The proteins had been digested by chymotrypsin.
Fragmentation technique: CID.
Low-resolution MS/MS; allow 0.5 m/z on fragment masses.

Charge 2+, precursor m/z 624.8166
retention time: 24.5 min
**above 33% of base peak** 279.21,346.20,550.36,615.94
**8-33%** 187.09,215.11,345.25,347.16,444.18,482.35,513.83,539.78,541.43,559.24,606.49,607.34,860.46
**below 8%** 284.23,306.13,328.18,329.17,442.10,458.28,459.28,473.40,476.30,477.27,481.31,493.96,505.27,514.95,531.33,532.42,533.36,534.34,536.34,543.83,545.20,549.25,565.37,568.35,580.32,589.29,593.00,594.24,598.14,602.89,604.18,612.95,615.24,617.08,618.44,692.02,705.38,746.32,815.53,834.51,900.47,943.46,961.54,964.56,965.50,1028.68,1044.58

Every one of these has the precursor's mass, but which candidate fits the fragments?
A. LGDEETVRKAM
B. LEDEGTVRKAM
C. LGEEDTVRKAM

Answer: A
Matching b and y ions: 12 for A, 9 for B and 10 for C.

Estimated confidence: 0.99
Fragment assignments:
ion	m/z
y4	505.27
y6	705.38
y7	834.51
y8^2	482.35
y9^2	539.78
b8	900.47
b9	1028.68
b10^2	550.36
y10-H2O^2	559.24
b10-H2O^2	541.43
precursor-H2O^2	615.94